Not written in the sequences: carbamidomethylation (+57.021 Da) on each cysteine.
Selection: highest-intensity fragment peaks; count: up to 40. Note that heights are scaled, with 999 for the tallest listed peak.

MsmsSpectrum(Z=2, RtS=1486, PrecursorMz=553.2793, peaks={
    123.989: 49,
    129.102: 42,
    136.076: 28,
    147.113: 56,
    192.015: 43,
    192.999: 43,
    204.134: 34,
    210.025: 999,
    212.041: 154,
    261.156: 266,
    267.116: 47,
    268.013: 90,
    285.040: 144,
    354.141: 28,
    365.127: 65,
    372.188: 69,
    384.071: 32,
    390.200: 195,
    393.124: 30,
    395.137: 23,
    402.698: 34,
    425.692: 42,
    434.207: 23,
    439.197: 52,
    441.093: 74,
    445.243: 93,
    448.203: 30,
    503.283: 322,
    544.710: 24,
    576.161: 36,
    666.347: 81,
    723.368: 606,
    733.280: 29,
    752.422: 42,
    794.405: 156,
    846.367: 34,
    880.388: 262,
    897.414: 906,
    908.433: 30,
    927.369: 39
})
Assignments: 147.113 -> y1; 752.422 -> y6; 445.243 -> y7++; 354.141 -> b3; 733.280 -> b6; 846.367 -> b7; 129.102 -> y1-H2O; 136.076 -> imm. Y
Leading candidate: SEHYSELIK (0.90)
Calculated mass: 1104.5451 Da; Intensity explained: 7%; Protein's organism: Mus musculus

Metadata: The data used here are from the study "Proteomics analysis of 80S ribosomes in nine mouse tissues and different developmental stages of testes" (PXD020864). The biological source of the sample is Mus musculus. Recorded for this sample: material: testis; time: 4 weeks postnatal; extract: 80S ribosome (monosome) proteins. Peptides were generated by digestion with trypsin. The peptide ions were fragmented by HCD; the mass spectrometer was Orbitrap Fusion Lumos.